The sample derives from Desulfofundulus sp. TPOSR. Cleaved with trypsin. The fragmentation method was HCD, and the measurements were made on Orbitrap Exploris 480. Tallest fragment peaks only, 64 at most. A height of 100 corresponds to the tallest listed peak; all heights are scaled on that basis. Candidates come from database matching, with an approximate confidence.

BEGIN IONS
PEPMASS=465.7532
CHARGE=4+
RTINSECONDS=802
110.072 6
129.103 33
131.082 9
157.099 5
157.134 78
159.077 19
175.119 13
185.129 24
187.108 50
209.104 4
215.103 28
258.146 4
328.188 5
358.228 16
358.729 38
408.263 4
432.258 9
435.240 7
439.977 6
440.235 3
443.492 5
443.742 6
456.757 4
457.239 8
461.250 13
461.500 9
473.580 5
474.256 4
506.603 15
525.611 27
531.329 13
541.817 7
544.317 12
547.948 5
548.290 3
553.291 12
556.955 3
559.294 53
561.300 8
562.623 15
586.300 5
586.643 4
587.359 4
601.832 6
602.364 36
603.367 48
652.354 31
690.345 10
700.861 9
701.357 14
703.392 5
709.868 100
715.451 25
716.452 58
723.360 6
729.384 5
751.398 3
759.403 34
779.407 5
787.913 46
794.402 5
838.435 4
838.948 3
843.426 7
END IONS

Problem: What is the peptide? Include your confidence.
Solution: ALTGVDTDRLKEEKER - 99%

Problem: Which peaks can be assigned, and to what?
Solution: 709.87: y11²⁺; 157.13: a2; 559.29: y14³⁺; 187.11: int VD-CO; 787.91: y13²⁺; 759.40: y12²⁺; 129.10: int GV-CO; 652.35: y10²⁺; 215.10: int VD; 525.61: y13³⁺; 185.13: b2; 159.08: int TG; 506.60: y12³⁺; 701.36: y11-NH3²⁺; 461.25: p-H2O⁴⁺; 175.12: y1; 544.32: y8²⁺; 690.35: y5; 432.26: y3; 461.50: p-NH3⁴⁺; 700.86: y11-H2O²⁺; 131.08: int TG-CO; 561.30: y4; 435.24: y10³⁺; 601.83: y9²⁺; 473.58: y11³⁺; 157.10: int GV; 779.41: y13-NH3²⁺; 258.15: int KE; 838.44: y14²⁺